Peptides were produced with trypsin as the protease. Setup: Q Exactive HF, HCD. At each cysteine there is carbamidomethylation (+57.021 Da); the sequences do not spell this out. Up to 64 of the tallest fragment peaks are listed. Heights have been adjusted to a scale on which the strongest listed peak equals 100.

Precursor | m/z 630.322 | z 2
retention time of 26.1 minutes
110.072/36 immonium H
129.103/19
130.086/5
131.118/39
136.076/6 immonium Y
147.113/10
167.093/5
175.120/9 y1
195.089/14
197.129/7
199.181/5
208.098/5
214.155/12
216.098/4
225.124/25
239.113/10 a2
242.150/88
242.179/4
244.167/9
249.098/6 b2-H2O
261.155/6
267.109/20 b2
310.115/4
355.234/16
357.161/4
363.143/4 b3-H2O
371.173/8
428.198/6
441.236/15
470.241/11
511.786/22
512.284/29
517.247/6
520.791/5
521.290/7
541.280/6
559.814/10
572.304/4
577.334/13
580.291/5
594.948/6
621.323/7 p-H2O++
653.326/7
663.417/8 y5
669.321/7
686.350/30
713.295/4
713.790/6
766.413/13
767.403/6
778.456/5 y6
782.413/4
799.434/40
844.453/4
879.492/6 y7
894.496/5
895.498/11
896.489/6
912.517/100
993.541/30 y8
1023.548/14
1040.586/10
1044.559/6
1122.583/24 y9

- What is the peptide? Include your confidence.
  HENTDVIYIR
Conf.: secure, 99%

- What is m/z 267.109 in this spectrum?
  The peak at m/z 267.109 is assigned to b2, which represents the first 2 residues (HE), charge 1+.